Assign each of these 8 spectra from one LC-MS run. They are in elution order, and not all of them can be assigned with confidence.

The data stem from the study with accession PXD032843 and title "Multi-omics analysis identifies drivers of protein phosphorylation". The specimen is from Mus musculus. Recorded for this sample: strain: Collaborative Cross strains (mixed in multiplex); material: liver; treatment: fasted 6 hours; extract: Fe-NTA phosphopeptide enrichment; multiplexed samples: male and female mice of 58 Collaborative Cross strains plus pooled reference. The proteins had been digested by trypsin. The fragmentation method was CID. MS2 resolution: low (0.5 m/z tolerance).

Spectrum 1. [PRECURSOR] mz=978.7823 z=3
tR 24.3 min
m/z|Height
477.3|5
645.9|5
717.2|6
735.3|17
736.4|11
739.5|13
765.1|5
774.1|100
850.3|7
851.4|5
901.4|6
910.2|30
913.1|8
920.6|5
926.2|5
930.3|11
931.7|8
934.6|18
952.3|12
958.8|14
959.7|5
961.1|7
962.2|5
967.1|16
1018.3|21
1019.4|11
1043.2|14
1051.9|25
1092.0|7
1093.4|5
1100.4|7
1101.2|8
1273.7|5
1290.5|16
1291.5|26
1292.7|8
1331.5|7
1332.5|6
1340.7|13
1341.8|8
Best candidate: [TMT6plex]-NSSQQEDSSRES[Phospho]PTLEDEETK[TMT6plex]
Posterior probability: 0.70
Could also be: [TMT6plex]-NSSQQEDSS[Phospho]RESPTLEDEETK[TMT6plex] (0.10); [TMT6plex]-NSSQQEDS[Phospho]SRESPTLEDEETK[TMT6plex] (0.05)
The site of the modification is ambiguous.
Assigned peaks, taking the likeliest candidate:
mz,ion
477.3,y2
645.9,y9(2+)
717.2,y4-H2O
735.3,y4
739.5,b11(2+)
774.1,b5 or b12-H3PO4(2+)
850.3,y5
910.2,y14-H3PO4(2+)
958.8,y14(2+)
1018.3,b7
1019.4,b7 M+1
1043.2,b16(2+)
1051.9,b17-H3PO4(2+)
1100.4,b17(2+)
1290.5,y9
1331.5,b10-NH3
1332.5,b10-NH3 M+1

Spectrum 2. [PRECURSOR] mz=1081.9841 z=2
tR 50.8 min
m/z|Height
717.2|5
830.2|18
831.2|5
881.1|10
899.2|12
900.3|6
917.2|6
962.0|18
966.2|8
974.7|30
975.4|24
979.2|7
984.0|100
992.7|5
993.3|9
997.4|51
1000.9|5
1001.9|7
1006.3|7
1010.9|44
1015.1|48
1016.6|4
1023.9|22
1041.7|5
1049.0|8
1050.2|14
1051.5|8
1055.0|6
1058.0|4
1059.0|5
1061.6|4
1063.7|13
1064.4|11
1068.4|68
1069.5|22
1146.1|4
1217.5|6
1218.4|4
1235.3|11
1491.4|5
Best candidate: [TMT6plex]-T[Phospho]SETSISPPGSSIGS[Phospho]PNR
Posterior probability: 0.15
Could also be: [TMT6plex]-TS[Phospho]ETSISPPGSSIGS[Phospho]PNR (0.10); [TMT6plex]-TSETS[Phospho]ISPPGSSIGS[Phospho]PNR (0.05)
The site of the modification is ambiguous.
Assigned peaks, taking the likeliest candidate:
mz,ion
717.2,b5-H3PO4
830.2,b6-H3PO4
831.2,b6-H3PO4 M+1
917.2,b7-H3PO4
997.4,b7-H2O
1015.1,b7
1050.2,y11-H3PO4
1217.5,y12-H2O
1235.3,y12

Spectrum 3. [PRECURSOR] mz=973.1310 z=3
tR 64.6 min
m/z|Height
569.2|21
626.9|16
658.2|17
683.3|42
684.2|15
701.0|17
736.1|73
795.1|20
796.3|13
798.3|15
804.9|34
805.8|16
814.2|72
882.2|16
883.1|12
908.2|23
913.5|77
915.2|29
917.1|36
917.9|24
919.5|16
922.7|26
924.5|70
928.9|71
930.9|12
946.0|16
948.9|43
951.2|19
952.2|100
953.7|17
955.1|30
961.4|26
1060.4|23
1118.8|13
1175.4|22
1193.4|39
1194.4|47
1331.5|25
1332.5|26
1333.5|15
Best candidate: [TMT6plex]-TQAQHSSPGEM[Oxidation]ASS[Phospho]PQGLDNPALLR
Posterior probability: 0.75
Could also be: [TMT6plex]-TQAQHSSPGEM[Oxidation]AS[Phospho]SPQGLDNPALLR (0.10)
The site of the modification is ambiguous.
Assigned peaks, taking the likeliest candidate:
mz,ion
569.2,y5
626.9,b10(2+)
658.2,b4
683.3,y6
684.2,y6 M+1
736.1,b12(2+)
795.1,b5
796.3,b5 M+1
798.3,y7
882.2,b6
955.1,b17-H3PO4(2+)
1060.4,b18(2+)
1175.4,b20(2+) or y11-H2O
1193.4,y11
1194.4,y22(2+)

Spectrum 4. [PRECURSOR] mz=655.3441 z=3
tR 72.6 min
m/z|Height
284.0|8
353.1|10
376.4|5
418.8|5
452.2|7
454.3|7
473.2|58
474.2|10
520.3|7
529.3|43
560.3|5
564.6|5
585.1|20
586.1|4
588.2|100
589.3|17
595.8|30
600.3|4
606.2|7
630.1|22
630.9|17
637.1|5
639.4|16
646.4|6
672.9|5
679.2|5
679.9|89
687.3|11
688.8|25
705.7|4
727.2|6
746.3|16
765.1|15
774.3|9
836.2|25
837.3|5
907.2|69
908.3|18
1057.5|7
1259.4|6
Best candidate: [TMT6plex]-SS[Phospho]PALAAPDASVDPK[TMT6plex]
Posterior probability: 0.90
Could also be: [TMT6plex]-S[Phospho]SPALAAPDASVDPK[TMT6plex] (0.10)
The site of the modification is ambiguous.
Matched intensity: 83%; Cleavages seen: 8 of 14
Assigned peaks, taking the likeliest candidate:
mz,ion
473.2,y2
474.2,y2 M+1
520.3,y8-H2O(2+)
529.3,y8(2+)
560.3,b9(2+)
564.6,y9(2+)
588.2,y3
589.3,y3 M+1
595.8,b10(2+)
600.3,y10(2+)
630.1,b11-H2O(2+)
639.4,b11(2+)
679.9,b12-H2O(2+)
687.3,y4
688.8,b12(2+)
746.3,b13(2+)
765.1,b5
774.3,y5
836.2,b6
837.3,b6 M+1
907.2,b7
908.3,b7 M+1
1057.5,y8
1259.4,b11-H2O

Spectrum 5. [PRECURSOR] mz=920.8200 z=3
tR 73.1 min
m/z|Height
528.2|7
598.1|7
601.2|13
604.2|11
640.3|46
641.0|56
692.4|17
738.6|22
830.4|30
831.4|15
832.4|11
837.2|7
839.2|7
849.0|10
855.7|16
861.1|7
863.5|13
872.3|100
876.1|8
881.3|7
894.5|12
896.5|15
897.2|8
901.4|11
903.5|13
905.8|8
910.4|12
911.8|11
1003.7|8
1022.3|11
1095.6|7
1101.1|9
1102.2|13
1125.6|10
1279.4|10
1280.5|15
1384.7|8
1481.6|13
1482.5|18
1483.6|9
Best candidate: [TMT6plex]-EPAAPAS[Phospho]PAPSPVPSPTPAQPQK[TMT6plex]
Posterior probability: 0.85
Matched intensity: 28%; Cleavages seen: 7 of 22; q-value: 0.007
Assigned peaks:
mz,ion
598.1,b4
601.2,y3
640.3,y10(2+)
692.4,b13-H3PO4(2+)
738.6,y12(2+)
830.4,y14(2+)
897.2,y6
1095.6,y8
1279.4,y10
1481.6,b13

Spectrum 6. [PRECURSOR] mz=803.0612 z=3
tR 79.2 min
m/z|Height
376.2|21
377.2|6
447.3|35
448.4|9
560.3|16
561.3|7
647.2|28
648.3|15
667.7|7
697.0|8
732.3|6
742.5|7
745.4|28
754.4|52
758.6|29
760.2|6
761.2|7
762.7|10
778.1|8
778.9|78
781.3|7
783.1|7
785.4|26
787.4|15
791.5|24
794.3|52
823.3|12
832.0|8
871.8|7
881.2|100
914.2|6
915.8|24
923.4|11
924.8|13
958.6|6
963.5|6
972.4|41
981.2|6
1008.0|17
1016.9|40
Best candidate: [TMT6plex]-SAELDASDSSSSS[Phospho]NLSLAK[TMT6plex]
Posterior probability: 0.20
Could also be: [TMT6plex]-SAELDAS[Phospho]DSSSSSNLSLAK[TMT6plex] (0.15); [TMT6plex]-SAELDASDSSSS[Phospho]SNLSLAK[TMT6plex] (0.15); [TMT6plex]-SAELDASDSSS[Phospho]SSNLSLAK[TMT6plex] (0.10)
The site of the modification is ambiguous.
Assigned peaks, taking the likeliest candidate:
mz,ion
376.2,y1
377.2,y1 M+1
447.3,y2
448.4,y2 M+1
560.3,y3
561.3,y3 M+1
742.5,y5-H2O
745.4,b5
783.1,y14-H3PO4(2+)
787.4,y13-H2O(2+)
832.0,y14(2+) or b15-H3PO4(2+)
871.8,b15-H2O(2+)
881.2,b15(2+)
915.8,b16-H2O(2+) or b16-NH3(2+)
924.8,b16(2+)
981.2,b17(2+)
1016.9,b18(2+)

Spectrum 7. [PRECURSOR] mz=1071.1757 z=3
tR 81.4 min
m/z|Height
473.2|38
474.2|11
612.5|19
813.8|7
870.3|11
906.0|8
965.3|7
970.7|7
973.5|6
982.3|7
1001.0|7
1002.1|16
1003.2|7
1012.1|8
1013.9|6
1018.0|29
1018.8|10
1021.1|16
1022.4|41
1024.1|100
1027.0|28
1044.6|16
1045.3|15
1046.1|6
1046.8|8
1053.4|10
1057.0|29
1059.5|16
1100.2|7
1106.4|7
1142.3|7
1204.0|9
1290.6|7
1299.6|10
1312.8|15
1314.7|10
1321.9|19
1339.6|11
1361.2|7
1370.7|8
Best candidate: [TMT6plex]-STSS[Phospho]EEAVATEAGGSSLDELQENHPK[TMT6plex]
Posterior probability: 0.30
Could also be: [TMT6plex]-STS[Phospho]SEEAVATEAGGSSLDELQENHPK[TMT6plex] (0.25); [TMT6plex]-S[Phospho]TSSEEAVATEAGGSSLDELQENHPK[TMT6plex] (0.20); [TMT6plex]-ST[Phospho]SSEEAVATEAGGSSLDELQENHPK[TMT6plex] (0.10)
The site of the modification is ambiguous.
Assigned peaks, taking the likeliest candidate:
mz,ion
473.2,y2
474.2,y2 M+1
612.5,y8(2+)
870.3,y14(2+)
906.0,y15(2+)
970.7,y16(2+)
973.5,a7
1012.1,y17-H2O(2+)
1021.1,y17(2+)
1057.0,y18(2+)
1059.5,b19(2+)
1100.2,b8
1106.4,y19(2+)
1361.2,b24-H2O(2+)

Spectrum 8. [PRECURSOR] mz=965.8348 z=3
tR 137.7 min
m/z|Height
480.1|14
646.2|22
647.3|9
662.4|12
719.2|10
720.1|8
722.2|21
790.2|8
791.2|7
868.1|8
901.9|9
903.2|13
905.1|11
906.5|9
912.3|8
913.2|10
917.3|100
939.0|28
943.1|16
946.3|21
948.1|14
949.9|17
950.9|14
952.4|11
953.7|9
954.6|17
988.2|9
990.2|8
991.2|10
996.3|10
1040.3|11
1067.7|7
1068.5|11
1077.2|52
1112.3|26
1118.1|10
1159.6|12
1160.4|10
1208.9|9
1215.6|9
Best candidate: [TMT6plex]-HLPS[Phospho]PPLTQEMDLHSIAGPPVPPR
Posterior probability: 0.45
Could also be: [TMT6plex]-HLPSPPLTQEMDLHS[Phospho]IAGPPVPPR (0.35); [TMT6plex]-HLPSPPLT[Phospho]QEMDLHSIAGPPVPPR (0.10)
The site of the modification is ambiguous.
Assigned peaks, taking the likeliest candidate:
mz,ion
480.1,b2
646.2,b4-H3PO4
647.3,b4-H3PO4 M+1
662.4,y6
719.2,y7
790.2,y8
903.2,y9
948.1,b15-H3PO4(2+)
953.7,b14(2+)
990.2,y10
1067.7,y20-H2O(2+)
1068.5,b18-H3PO4(2+)
1159.6,y22-H3PO4(2+) or y21(2+)
1208.9,y22(2+)